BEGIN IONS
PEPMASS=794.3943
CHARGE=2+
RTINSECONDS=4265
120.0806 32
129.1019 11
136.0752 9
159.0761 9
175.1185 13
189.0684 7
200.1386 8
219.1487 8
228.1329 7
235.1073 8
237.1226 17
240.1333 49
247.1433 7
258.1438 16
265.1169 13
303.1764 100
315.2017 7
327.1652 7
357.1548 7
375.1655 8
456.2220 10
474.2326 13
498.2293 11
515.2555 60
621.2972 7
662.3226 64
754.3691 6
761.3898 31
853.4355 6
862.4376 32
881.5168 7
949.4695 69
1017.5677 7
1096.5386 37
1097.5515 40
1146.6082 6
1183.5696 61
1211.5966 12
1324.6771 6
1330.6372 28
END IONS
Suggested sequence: GTVFSFSTVFPDQR
Confidence in the match: very high
Competing matches: none found
Elemental formula: C73H106N18O22
Monoisotopic mass: 1586.7729 Da
Mass error: +0.7 ppm
Intensity explained: 81%
Backbone bonds with an ion: 11 of 13
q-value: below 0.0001
Neutral mass: 1586.774 Da
Residues whose order the peaks leave open: G1-T2, P11-D12
Interpreted peaks: immonium F = 120.0806, b2 = 159.0761, y1 = 175.1185, VF-CO internal = 219.1487, FS internal = 235.1073, b3-H2O = 240.1333, VF internal = 247.1433, b3 = 258.1438, y2 = 303.1764, b5-H2O = 474.2326, y4-NH3 = 498.2293, y4 = 515.2555, b6-H2O = 621.2972, y5 = 662.3226, y6 = 761.3898, y7 = 862.4376, y8 = 949.4695, y9 = 1096.5386, y9 M+1 = 1097.5515, y10 = 1183.5696, y11 = 1330.6372

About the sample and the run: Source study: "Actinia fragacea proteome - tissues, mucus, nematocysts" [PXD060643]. The specimen is from Actinia fragacea. The proteins were cleaved with trypsin. For these measurements the instrument was Q Exactive HF.